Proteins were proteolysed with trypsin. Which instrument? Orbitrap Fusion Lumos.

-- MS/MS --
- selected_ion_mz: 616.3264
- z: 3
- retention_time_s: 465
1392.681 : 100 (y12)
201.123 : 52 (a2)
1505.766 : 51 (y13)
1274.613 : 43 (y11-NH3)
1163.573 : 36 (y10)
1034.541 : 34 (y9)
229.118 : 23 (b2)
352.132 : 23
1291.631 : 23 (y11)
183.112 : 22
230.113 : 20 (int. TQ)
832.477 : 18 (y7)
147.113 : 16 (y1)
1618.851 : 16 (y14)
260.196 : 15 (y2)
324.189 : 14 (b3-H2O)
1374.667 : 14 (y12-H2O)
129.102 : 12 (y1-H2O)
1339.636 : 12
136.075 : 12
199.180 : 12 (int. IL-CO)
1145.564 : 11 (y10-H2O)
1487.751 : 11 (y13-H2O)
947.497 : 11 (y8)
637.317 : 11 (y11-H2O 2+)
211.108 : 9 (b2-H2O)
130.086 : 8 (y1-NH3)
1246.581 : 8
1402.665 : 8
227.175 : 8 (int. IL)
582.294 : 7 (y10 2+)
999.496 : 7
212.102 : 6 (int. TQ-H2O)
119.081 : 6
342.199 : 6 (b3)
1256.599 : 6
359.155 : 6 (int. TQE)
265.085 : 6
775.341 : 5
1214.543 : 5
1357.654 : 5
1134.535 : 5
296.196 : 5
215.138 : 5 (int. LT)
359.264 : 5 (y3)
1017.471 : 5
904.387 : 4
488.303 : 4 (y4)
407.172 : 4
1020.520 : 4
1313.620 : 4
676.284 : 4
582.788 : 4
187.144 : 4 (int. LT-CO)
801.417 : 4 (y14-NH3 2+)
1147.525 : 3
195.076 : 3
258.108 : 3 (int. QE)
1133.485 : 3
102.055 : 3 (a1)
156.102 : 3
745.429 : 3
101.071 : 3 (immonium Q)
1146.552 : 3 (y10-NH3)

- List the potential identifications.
  EVILTQESDSKEEVIK
Confidence: 99%

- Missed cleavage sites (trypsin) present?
  Cleavage did not occur after K11; the total is 1.